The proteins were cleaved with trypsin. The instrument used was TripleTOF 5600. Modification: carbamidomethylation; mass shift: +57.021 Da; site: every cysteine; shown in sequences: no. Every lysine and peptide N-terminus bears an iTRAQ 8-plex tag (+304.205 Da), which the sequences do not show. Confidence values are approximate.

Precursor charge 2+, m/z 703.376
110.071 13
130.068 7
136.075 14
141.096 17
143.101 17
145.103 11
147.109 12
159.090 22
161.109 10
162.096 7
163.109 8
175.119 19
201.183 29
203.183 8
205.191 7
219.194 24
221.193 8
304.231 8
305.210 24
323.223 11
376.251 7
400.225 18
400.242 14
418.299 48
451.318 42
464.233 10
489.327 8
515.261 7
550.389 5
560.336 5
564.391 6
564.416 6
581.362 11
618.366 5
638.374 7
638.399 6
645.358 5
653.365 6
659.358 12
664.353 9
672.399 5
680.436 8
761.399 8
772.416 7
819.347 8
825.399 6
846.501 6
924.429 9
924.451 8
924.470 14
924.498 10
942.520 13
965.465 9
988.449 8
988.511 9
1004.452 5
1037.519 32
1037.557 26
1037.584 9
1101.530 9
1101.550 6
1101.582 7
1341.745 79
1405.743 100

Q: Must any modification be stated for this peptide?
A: Yes, it carries oxidation on M8.

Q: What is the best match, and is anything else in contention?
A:
#1 LYVFDAAM(+15.99)R, 0.99

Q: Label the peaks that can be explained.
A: 136.075 -> immonium Y | 175.119 -> y1 | 418.299 -> b1 | 464.233 -> y4 | 515.261 -> y5-64 | 581.362 -> b2 | 680.436 -> b3 | 761.399 -> y7-64 | 825.399 -> y7 | 924.498 -> b5-18 | 942.520 -> b5 | 988.449 -> y8 | 1405.743 -> precursor

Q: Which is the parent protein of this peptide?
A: aconitate hydratase (Ahy_A08g039624, A0A445BWT0), residues 858 to 866 (not unique: other genes encoding it, 3).

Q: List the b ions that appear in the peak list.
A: b1, b2, b3 and b5.